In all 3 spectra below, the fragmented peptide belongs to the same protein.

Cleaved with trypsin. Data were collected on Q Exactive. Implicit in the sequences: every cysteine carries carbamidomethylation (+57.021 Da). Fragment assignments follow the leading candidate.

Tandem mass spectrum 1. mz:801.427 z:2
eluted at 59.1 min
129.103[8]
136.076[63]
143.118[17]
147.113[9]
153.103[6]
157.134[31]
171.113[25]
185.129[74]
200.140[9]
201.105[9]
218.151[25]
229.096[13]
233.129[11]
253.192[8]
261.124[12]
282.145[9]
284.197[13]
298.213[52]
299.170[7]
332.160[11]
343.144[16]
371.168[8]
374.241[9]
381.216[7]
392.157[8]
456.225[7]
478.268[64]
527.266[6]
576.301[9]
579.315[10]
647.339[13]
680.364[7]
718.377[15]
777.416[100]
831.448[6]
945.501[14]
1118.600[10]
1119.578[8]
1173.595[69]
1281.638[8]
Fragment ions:
185.129 → b(2)
1173.595 → y(12)
298.213 → b(3)
157.134 → a(2)
218.151 → y(2)
171.113 → internal VA
143.118 → internal VA-CO
343.144 → internal PMN
718.377 → y(8)
945.501 → y(10)
647.339 → y(7)
147.113 → y(1)
200.140 → y(2)-H2O
374.241 → y(4)
576.301 → y(6)
129.103 → y(1)-H2O
456.225 → internal PMNL
299.170 → internal NLA
527.266 → internal PMNLA
Proposed sequence: AILMPMNLAASDGVAK 99%

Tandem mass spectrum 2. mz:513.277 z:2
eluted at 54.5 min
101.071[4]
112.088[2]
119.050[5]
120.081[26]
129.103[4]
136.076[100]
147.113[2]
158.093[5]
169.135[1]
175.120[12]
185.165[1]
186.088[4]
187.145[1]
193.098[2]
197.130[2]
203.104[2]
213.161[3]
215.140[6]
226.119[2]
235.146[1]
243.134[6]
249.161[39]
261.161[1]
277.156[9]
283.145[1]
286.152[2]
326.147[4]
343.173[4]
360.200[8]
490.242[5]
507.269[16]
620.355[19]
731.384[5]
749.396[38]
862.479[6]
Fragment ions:
136.076 → imm(Y)
249.161 → a(2)
749.396 → y(6)
120.081 → imm(F)
620.355 → y(5)
507.269 → y(4)
175.120 → y(1)
277.156 → b(2)
360.200 → y(3)
243.134 → internal LE
862.479 → y(7)
215.140 → internal LE-CO
731.384 → y(6)-H2O
490.242 → y(4)-NH3
158.093 → y(1)-NH3
186.088 → internal GQ
343.173 → y(3)-NH3
101.071 → imm(Q)
286.152 → y(2)-NH3
112.088 → imm(R-NH3)
261.161 → internal LF
Proposed sequence: YLELFGQR 99%

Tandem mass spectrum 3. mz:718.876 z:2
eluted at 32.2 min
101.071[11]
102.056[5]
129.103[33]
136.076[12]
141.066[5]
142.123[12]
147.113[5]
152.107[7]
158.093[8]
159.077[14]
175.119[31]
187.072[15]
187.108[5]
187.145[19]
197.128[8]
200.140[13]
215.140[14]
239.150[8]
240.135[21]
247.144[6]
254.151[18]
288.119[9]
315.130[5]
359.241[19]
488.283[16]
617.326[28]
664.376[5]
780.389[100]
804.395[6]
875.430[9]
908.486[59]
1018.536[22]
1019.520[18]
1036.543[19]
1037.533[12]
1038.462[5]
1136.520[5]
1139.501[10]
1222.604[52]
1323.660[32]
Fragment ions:
780.389 → y(6)
908.486 → y(7)
1222.604 → y(10)
1323.660 → y(11)
175.119 → y(1)
617.326 → y(5)
1018.536 → y(8)-H2O
187.145 → a(2)
1036.543 → y(8)
359.241 → y(3)
254.151 → b(3)-H2O
1019.520 → y(8)-NH3
488.283 → y(4)
187.072 → internal GE
215.140 → b(2)
159.077 → internal TG
136.076 → imm(Y)
101.071 → imm(Q)
288.119 → internal TGE
158.093 → y(1)-NH3
197.128 → b(2)-H2O
315.130 → internal GEQ
102.056 → imm(E)
141.066 → internal TG-H2O
Proposed sequence: LTGEQKYEEALR 99%

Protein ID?
4Fe-4S ferredoxin-type domain-containing protein (HMPREF9195_02062, A0AA87TFS3, Treponema medium).

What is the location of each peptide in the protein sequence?
YLELFGQR (41-48), LTGEQKYEEALR (464-475), AILMPMNLAASDGVAK (864-879).

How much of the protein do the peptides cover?
Out of 1009 residues, 36; that is 4%.